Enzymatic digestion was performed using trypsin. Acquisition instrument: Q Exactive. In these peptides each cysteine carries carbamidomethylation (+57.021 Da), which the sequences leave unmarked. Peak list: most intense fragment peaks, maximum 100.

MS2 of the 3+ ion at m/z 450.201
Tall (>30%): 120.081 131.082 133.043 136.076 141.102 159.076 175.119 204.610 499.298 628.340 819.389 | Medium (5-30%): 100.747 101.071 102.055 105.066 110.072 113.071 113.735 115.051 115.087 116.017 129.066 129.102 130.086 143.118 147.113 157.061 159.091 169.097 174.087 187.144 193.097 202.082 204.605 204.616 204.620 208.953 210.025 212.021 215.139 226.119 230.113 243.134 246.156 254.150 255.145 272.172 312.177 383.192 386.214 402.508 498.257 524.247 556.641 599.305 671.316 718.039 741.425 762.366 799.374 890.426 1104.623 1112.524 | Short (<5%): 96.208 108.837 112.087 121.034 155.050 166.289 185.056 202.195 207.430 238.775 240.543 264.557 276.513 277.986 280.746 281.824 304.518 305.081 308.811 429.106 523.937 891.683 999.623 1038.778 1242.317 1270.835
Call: NSCPAGYTWHR - 99%
Modified residues: only the fixed ones
Chemical formula: C58H81N19O17S
Theoretical neutral mass: 1347.5779 Da
Explained intensity: 31%
Observed mass: 1347.581 Da
Residues the ladder does not order: N1-S2, C3-P4
Assigned peaks: 136.076 Imm-Y | 175.119 y1 | 133.043 Imm-C(cam) | 819.389 y6 | 890.426 y7 | 599.305 y4 | 202.082 b2 | 174.087 a2 | 110.072 Imm-H | 312.177 y2 | 762.366 y5 | 498.257 y3 | 226.119 internal-PAG | 159.091 Imm-W | 185.056 b2-NH3 | 112.087 Imm-R-NH3